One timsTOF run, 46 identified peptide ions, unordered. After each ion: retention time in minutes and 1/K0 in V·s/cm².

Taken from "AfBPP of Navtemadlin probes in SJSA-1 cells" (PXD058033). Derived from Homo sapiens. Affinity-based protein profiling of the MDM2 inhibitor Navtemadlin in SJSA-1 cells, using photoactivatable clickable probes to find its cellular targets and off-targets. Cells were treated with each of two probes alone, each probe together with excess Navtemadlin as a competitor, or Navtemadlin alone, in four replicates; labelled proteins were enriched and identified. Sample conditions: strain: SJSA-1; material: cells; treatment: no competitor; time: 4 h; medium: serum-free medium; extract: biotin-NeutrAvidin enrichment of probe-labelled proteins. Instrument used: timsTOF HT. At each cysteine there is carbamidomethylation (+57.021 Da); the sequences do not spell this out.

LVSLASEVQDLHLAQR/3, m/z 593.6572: 15.7 min, 1/K0 0.892
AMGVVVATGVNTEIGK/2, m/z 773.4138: 20.4 min, 1/K0 1.075
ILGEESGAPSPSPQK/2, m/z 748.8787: 6.7 min, 1/K0 1.026
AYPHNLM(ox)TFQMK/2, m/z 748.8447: 8.1 min, 1/K0 1.050
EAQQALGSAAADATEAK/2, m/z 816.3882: 7.2 min, 1/K0 1.088
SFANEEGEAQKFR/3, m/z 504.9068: 7.1 min, 1/K0 0.859
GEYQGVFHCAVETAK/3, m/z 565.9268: 8.1 min, 1/K0 0.901
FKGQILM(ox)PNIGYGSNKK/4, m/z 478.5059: 8.1 min, 1/K0 0.868
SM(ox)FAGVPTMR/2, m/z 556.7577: 9.2 min, 1/K0 0.902
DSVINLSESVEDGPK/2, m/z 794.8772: 12.1 min, 1/K0 1.091
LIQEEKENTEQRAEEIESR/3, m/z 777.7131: 7.0 min, 1/K0 0.965
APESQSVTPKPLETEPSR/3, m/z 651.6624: 6.7 min, 1/K0 0.915
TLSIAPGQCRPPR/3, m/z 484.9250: 7.1 min, 1/K0 0.855
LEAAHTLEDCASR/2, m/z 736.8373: 6.3 min, 1/K0 1.021
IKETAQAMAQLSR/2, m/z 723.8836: 7.4 min, 1/K0 1.026
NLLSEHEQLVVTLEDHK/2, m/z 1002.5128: 13.9 min, 1/K0 1.246
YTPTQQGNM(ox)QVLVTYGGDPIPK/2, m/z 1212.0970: 12.4 min, 1/K0 1.272
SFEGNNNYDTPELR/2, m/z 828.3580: 8.7 min, 1/K0 1.033
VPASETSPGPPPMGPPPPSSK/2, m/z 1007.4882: 7.7 min, 1/K0 1.176
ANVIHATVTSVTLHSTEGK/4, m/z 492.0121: 8.1 min, 1/K0 0.884
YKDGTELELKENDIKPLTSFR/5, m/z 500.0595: 11.7 min, 1/K0 0.893
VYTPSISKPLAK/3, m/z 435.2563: 7.8 min, 1/K0 0.858
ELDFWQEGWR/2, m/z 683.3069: 17.4 min, 1/K0 0.962
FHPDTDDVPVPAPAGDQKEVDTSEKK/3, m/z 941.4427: 7.8 min, 1/K0 1.068
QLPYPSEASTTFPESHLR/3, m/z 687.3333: 11.6 min, 1/K0 1.018
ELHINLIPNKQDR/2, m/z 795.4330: 9.3 min, 1/K0 1.117
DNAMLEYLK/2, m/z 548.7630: 13.9 min, 1/K0 0.908
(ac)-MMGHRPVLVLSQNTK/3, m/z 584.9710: 10.0 min, 1/K0 0.861
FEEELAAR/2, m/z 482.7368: 6.9 min, 1/K0 0.872
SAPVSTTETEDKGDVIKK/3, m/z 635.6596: 4.9 min, 1/K0 0.919
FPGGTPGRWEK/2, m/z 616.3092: 7.4 min, 1/K0 0.946
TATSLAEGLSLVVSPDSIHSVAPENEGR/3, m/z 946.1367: 17.9 min, 1/K0 1.089
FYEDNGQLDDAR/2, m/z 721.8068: 7.1 min, 1/K0 1.037
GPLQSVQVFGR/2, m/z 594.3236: 11.9 min, 1/K0 0.943
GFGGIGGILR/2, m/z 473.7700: 14.5 min, 1/K0 0.884
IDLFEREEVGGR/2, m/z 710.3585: 9.4 min, 1/K0 1.037
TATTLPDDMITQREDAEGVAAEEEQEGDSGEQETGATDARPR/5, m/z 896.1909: 11.2 min, 1/K0 1.119
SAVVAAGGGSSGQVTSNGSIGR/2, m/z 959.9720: 6.5 min, 1/K0 1.143
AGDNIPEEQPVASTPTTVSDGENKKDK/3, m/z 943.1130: 6.9 min, 1/K0 1.014
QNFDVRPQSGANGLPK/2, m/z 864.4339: 7.7 min, 1/K0 1.125
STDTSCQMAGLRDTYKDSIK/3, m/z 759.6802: 8.0 min, 1/K0 1.012
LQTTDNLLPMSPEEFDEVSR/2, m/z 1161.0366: 17.6 min, 1/K0 1.248
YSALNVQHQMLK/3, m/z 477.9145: 8.0 min, 1/K0 0.853
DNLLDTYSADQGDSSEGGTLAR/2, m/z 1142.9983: 12.1 min, 1/K0 1.253
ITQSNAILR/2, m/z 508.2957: 6.8 min, 1/K0 0.888
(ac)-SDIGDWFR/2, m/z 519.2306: 18.6 min, 1/K0 0.873